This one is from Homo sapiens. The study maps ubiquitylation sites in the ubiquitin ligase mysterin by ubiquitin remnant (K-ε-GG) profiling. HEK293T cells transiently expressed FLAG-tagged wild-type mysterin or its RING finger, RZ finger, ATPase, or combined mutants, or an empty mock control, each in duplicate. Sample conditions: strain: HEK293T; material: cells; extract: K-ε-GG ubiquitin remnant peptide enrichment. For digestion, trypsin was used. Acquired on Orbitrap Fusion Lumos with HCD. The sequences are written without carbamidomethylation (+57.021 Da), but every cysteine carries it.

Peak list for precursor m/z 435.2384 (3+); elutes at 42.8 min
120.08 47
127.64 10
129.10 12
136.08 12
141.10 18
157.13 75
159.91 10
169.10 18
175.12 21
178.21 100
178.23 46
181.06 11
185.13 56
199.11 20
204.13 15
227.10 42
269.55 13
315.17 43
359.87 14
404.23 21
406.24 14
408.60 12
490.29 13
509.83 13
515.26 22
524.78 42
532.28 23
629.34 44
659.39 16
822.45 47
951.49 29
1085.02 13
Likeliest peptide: ALAPEYAK[GG]AAGK (highly likely, 95%)
PTMs: a diglycine remnant of ubiquitin on K8
Elemental formula: C58H94N16O18
Monoisotopic mass: 1302.6932 Da
Share of listed intensity explained: 34%
Protein match: Protein disulfide-isomerase (P4HB, P07237)
Protein's organism: Homo sapiens
Precursor neutral mass: 1302.693 Da
Order not fixed by the main ion series: A1-L2, A7-A10, G11-K12
Annotation:
| m/z | ion |
|---|---|
| 204.13 | y2 |
| 659.39 | y6 |
| 822.45 | y7 |
| 951.49 | y8 |
| 524.78 | y9(2+) |
| 185.13 | b2 |
| 129.10 | y1-18 |
| 157.13 | a2 |
| 136.08 | Imm-Y |